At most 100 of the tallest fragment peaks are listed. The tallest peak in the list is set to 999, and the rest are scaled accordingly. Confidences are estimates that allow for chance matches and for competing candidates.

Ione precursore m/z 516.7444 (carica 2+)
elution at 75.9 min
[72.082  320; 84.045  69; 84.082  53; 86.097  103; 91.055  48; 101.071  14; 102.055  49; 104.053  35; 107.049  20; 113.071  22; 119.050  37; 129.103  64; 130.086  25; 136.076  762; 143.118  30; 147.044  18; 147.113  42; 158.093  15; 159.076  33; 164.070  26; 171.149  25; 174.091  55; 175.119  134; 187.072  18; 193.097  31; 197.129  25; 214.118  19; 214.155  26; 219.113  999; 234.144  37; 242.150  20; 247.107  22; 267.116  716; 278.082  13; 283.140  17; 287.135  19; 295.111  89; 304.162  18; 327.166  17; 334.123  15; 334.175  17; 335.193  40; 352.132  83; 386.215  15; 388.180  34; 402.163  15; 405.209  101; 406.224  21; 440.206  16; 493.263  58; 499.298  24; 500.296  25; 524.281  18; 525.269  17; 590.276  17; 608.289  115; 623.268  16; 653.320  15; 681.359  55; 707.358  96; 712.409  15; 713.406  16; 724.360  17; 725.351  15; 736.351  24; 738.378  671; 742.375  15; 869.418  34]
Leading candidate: YMGYLTER
Assignment confidence: 99%
Also possible: -
PTMs: none
Chemical formula: C46H69N11O14S
Intensity explained: 53%
Backbone bonds with an ion: 6 of 7
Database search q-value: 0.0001
Source protein: Uncharacterized protein HP_0396 (HP_0396, O25157)
Position in protein: 326-333
Organism: Helicobacter pylori
Peak assignments: 84.045 is imm E-H2O, 86.097 is imm L/I, 102.055 is imm E, 104.053 is imm M, 136.076 is imm Y, 158.093 is y1-NH3, 175.119 is y1, 267.116 is a2, 287.135 is y2-NH3, 295.111 is b2, 304.162 is y2, 334.123 is b3-H2O, 334.175 is GYL internal, 352.132 is b3, 388.180 is y3-NH3, 405.209 is y3, 681.359 is y5, 738.378 is y6, 869.418 is y7

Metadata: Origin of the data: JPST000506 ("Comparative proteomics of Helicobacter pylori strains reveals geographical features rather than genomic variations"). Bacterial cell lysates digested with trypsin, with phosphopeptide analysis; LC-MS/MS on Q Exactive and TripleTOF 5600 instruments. The sample: organism: Helicobacter pylori. Proteolysis was carried out with trypsin.